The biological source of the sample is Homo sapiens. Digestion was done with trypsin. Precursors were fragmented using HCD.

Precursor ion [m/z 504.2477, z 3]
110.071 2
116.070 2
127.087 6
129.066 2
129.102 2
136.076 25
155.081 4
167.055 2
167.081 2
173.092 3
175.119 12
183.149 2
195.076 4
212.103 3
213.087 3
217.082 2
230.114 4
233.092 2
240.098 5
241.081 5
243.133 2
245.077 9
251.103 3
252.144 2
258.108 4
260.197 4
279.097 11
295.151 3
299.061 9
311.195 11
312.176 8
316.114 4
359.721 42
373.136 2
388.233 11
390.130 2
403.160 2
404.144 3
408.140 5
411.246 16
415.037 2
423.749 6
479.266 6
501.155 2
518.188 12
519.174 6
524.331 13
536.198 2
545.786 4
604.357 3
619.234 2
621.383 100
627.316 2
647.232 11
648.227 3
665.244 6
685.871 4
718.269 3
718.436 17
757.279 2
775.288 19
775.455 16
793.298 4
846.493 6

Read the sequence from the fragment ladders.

Precursor neutral mass is 1509.721 Da (m/z 504.2477, charge state 3+).

y series, read from the C-terminus, beginning at water plus a proton (19.018):
y1 175.119: +156.101 = R
y2 312.176: +137.057 = H
y3 411.246: +99.070 = V
y4 524.331: +113.085 = L/I
y5 621.383: +97.052 = P
y6 718.436: +97.053 = P
y7 775.455: +57.019 = G
y8 846.493: +71.038 = A
Gap from the last y ion to MH+: 664.24 = a gap of unknown composition

b ladder, read from the N-terminal end, beginning with a proton (1.007):
b2 258.108: +257.101 = maybe A + W, or C(+57.02) + P, or E + Q; order not shown
b4 536.198: +278.090 = maybe D + Y, or F + M, or M + M(+15.99); order not shown
b5 665.244: +129.046 = E
b? 793.298: +128.054 = maybe Q, or A + G; order not shown

Combined: [gap 257.101][gap 278.090]EAGPPLVHR. These steps give only the mass of each gap. Mass does not tell L from I, so L stands for either.

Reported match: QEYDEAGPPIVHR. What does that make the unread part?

QE weighs 257.101, for the gap of 257.101.
YD weighs 278.090, for the gap of 278.090.
Whole peptide: calculated 1509.721 Da, measured 1509.721.

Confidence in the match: firm
Labelled peaks: 621.383 y5 | 359.721 y6++ | 136.076 Y immonium | 775.288 b7-H2O | 718.436 y6 | 411.246 y3 | 775.455 y7 | 524.331 y4 | 518.188 b4-H2O | 175.119 y1 | 647.232 b5-H2O | 388.233 y7++ | 311.195 y5++ | 279.097 internal-YD | 245.077 internal-DE | 312.176 y2 | 423.749 y8++ | 479.266 y9-H2O++ | 519.174 b4-NH3 | 127.087 internal-GP-CO | 846.493 y8 | 665.244 b5 | 408.140 internal-EYD | 241.081 b2-NH3 | 240.098 b2-H2O | 545.786 y10++ | 155.081 internal-GP | 230.114 a2 | 258.108 b2 | 793.298 b7 | 316.114 internal-DEA | 604.357 y5-NH3 | 718.269 b6-H2O | 404.144 b3-NH3 | 251.103 internal-YD-CO | 295.151 y2-NH3 | 627.316 y11++ | 390.130 internal-EYD-H2O | 536.198 b4 | 110.071 H immonium | 217.082 internal-DE-CO | 403.160 b3-H2O | 373.136 internal-DEAG | 129.066 internal-AG